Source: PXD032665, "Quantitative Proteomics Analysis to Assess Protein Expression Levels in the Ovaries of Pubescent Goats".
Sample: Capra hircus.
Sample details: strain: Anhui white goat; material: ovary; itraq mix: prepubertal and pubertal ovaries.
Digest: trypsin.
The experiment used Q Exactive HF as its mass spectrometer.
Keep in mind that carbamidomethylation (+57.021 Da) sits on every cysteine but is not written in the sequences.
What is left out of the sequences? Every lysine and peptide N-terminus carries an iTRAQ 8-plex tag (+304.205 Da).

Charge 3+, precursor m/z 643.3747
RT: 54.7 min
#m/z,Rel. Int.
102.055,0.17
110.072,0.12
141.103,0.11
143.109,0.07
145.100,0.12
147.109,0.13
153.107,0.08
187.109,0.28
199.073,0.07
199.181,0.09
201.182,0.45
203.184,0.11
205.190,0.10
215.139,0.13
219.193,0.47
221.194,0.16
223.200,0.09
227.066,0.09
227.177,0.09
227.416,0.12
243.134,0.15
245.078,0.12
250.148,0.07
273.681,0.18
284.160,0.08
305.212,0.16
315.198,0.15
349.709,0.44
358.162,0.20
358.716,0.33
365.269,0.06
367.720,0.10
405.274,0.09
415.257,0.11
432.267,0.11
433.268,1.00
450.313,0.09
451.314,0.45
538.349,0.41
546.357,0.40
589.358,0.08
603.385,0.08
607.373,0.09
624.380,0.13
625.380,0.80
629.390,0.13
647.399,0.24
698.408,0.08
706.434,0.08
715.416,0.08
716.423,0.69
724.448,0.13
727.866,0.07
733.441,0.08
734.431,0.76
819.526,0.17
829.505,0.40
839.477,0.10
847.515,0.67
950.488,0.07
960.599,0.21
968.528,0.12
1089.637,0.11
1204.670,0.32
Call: QLTSLLEDVSSK
Assignment confidence: high
Other contenders: none
Monoisotopic mass: 1927.1087 Da
Cleavages seen: 11 of 11
Observed mass: 1927.102 Da
Order not fixed by the main ion series: none
Peak identities:
ion	m/z
y_1	451.314
y_2	538.349
y_3	625.380
y_4	724.448
y_5	839.477
y_6	968.528
b_1	433.268
b_2	546.357
b_3	647.399
b_4	734.431
b_5	847.515
b_6	960.599
b_7	1089.637
b_8	1204.670
y_3-H2O	607.373
y_4-H2O	706.434
b_3-H2O	629.390
b_4-H2O	716.423
b_5-H2O	829.505
a_1	405.274
a_5	819.526
internal VS	187.109
internal LL-CO	199.181
internal LT	215.139
internal ED-H2O	227.066
internal LL	227.177
internal LE	243.134
internal ED	245.078
internal LED	358.162
imm(E)	102.055
tag ion	305.212